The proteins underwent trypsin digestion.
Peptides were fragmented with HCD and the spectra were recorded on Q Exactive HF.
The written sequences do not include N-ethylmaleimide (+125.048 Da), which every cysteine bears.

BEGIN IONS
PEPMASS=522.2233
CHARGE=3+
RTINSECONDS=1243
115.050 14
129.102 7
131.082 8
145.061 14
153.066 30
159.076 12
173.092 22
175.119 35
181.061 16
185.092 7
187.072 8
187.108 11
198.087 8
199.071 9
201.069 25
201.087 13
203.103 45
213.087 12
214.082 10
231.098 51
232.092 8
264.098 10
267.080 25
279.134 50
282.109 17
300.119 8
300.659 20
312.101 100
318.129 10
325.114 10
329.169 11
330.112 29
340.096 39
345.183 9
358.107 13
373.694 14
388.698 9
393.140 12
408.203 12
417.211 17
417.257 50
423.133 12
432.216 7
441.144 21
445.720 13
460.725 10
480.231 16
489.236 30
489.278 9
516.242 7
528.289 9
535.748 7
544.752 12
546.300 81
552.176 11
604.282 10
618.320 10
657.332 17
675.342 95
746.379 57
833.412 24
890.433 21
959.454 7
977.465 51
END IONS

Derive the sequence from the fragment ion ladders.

The neutral mass is 1563.648 Da for the 3+ precursor at m/z 522.2233.

y-ion series, C-terminus onward, starting at 19.018 (water plus a proton):
y1 175.119: +156.101 = R
y ion 417.257: +242.138 = a gap that could be E + L/I, or K + N
y ion 546.300: +129.043 = E
y ion 675.342: +129.042 = E
y ion 746.379: +71.037 = A
y ion 833.412: +87.033 = S
y ion 890.433: +57.021 = G
y ion 977.465: +87.032 = S
Last y -> MH+ (whole peptide): 587.19 = a gap of unknown composition

What the steps support is [gap 587.19]SGSAEE[gap 242.138]R; they leave the rest open.

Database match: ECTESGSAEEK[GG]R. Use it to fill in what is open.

587.19 = EC[Nethylmaleimide]TE (calculated 587.190)
242.138 = K[GG] (calculated 242.138)
The whole peptide comes to 1563.647 Da, against 1563.648 measured.

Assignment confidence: very high, 99%
Peaks accounted for: internal SA-CO (131.082), internal SG (145.061), internal SA (159.076), internal AE-CO (173.092), y1+ (175.119), internal AE (201.087), internal TE-CO (203.103), internal TE-H2O (213.087), internal SGS-H2O (214.082), internal TE (231.098), internal SGS (232.092), internal TES-H2O (300.119), internal TES (318.129), y4-H2O++ (329.169), a2+ (330.112), b2-H2O+ (340.096), b2+ (358.107), y5++ (373.694), y6-H2O++ (408.203), y6++ (417.211), y2+ (417.257), b3-H2O+ (441.144), y7++ (445.720), y8-H2O++ (480.231), y8++ (489.236), y3-H2O+ (528.289), y9-H2O++ (544.752), y3+ (546.300), y10++ (604.282), y4-H2O+ (657.332), y4+ (675.342), y5+ (746.379), y6+ (833.412), y7+ (890.433), y8-H2O+ (959.454), y8+ (977.465)